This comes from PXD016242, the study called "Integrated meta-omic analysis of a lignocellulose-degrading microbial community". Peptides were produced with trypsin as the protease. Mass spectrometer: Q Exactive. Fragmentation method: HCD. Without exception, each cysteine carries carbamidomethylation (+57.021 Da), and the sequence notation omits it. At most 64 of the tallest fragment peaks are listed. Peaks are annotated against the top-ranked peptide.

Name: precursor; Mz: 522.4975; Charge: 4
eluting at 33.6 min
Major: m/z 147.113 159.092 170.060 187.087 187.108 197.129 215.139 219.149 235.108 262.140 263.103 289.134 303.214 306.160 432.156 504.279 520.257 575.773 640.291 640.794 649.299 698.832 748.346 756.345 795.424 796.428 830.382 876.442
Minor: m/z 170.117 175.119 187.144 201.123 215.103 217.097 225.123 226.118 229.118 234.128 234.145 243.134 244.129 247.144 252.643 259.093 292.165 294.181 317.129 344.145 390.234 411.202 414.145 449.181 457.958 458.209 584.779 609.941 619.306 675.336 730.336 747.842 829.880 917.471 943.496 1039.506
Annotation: 147.113 (y1); 159.092 (imm. W); 187.108 (y3-NH3++); 201.123 (internal VE-CO); 215.103 (internal DV); 215.139 (a2); 225.123 (b2-H2O); 229.118 (internal VE); 235.108 (internal FD-CO); 243.134 (b2); 244.129 (y2-H2O); 252.643 (y4++); 259.093 (internal EE); 262.140 (y2); 263.103 (internal FD); 292.165 (internal YK); 344.145 (internal DVE); 390.234 (y3); 411.202 (b3-H2O); 449.181 (internal WFD); 504.279 (y4); 520.257 (y8++); 575.773 (y9-H2O++); 584.779 (y9++); 619.306 (y5); 640.291 (y10-H2O++); 640.794 (y10-H2O++ iso1); 649.299 (y10++); 698.832 (y11++); 730.336 (y6-H2O); 748.346 (y6); 756.345 (y12++); 829.880 (y13++); 830.382 (y13++ iso1); 876.442 (y7); 1039.506 (y8)
Top candidate: EIWFDVEEYKEDNKDK (confident, 99%)
Modifications: none
Elemental formula: C94H135N21O33
Precursor mass error: +3.7 ppm
Share of listed intensity explained: 64%
Cleavages seen: 14 of 15
Stretches of unproven order: E1-I2